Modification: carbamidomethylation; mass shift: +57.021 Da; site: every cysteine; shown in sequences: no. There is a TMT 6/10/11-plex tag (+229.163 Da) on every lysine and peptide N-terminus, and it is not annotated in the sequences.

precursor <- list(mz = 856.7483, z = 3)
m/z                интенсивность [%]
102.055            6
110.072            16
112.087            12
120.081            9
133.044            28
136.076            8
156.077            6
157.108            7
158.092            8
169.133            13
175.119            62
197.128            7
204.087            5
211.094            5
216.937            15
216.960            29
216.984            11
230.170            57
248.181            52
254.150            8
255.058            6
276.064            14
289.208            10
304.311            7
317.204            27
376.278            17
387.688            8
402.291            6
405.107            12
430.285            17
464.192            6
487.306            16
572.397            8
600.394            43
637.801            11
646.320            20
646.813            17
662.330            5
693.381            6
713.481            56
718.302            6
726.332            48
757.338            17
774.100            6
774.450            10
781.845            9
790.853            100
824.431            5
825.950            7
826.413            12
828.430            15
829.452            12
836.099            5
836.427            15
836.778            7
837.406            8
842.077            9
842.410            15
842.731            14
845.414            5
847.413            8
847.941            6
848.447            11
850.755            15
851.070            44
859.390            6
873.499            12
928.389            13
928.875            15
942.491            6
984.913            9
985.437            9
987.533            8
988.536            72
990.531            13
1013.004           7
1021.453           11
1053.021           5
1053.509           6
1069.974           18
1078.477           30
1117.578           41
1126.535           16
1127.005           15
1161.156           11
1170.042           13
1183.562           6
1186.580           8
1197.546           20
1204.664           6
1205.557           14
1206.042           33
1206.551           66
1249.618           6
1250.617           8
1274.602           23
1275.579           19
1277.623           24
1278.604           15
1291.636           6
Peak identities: {"175.119": "y1", "464.192": "y3", "387.688": "y6++", "1291.636": "y11", "646.320": "y11++", "726.332": "y12++", "790.853": "y13++", "928.389": "y15++", "984.913": "y16++", "1069.974": "y18++", "1126.535": "y19++", "317.204": "b1", "430.285": "b2", "487.306": "b3", "600.394": "b4", "713.481": "b5", "873.499": "b6", "988.536": "b7", "1117.578": "b8", "1277.623": "b9", "1053.021": "b17++", "1197.546": "b19++", "157.108": "y1-H2O", "158.092": "y1-NH3", "757.338": "y6-NH3", "1021.453": "y8-NH3", "1078.477": "y9-NH3", "1274.602": "y11-NH3", "637.801": "y11-NH3++", "781.845": "y13-H2O++", "289.208": "a1", "402.291": "a2", "572.397": "a4", "1249.618": "a9", "850.755": "parent-H2O+++", "851.070": "parent-NH3+++", "169.133": "internal PV-CO", "197.128": "internal PV", "254.150": "internal PVG", "276.064": "internal CD", "405.107": "internal CDE", "102.055": "imm E", "112.087": "imm R-NH3", "133.044": "imm C(cam)", "136.076": "imm Y", "230.170": "cleaved tag", "1250.617": "a9 M+1"}
Best hit: SLGLICDECPVGYTGPRCER - high
Residues the ladder does not order: P10-T14, G15-R17, C18-E19

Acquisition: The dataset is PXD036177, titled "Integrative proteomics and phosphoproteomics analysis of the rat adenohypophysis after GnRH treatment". The biological source of the sample is Rattus norvegicus. The digest was prepared with trypsin. Spectra were recorded on Q Exactive HF using HCD fragmentation.